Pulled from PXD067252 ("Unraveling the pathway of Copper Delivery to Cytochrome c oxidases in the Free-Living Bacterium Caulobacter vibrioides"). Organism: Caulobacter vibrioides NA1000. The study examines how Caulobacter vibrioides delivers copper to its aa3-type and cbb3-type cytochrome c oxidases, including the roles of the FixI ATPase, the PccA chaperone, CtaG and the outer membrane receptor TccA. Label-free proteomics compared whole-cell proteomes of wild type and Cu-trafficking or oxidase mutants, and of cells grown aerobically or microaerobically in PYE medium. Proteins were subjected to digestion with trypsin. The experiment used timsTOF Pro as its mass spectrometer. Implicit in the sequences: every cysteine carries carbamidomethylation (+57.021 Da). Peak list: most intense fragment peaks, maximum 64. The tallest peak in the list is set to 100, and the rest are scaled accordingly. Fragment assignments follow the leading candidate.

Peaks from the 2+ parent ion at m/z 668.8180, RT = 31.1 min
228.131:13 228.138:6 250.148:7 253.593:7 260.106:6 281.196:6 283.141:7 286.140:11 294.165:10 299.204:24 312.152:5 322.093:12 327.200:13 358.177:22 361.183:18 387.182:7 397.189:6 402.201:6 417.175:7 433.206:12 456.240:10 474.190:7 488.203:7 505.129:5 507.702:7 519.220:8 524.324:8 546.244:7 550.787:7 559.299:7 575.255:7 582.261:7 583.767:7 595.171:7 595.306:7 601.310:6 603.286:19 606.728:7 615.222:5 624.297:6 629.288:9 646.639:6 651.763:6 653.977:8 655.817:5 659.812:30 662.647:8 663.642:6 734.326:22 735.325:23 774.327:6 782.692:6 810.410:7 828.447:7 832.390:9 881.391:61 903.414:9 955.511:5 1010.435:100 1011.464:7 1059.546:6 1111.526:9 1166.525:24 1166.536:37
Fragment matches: 1010.435 y8, 881.391 y7, 659.812 prec-H2O^2, 1166.525 y10, 734.326 y6, 603.286 y5, 361.183 y3, 228.131 b3, 327.200 b4, 433.206 int GVEF, 286.140 int GVE, 456.240 b5, 583.767 y10^2, 575.255 y10-NH3^2, 546.244 y9-H2O^2, 624.297 y11-H2O^2, 260.106 int MQ
Shortlist:
#1 AVGVEFMQNGER - very strong
Modified residues: none
Elemental formula: C56H89N17O19S
Calculated monoisotopic mass: 1335.6241 Da
Error: -2.0 ppm
Backbone bonds with an ion: 7 of 11
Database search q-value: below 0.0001
Source protein: Oxidoreductase, GMC family (CCNA_00994, A0A0H3C6W7)
Protein's organism: Caulobacter vibrioides
Residues whose order the peaks leave open: A1-V2, Q8-N9, G10-R12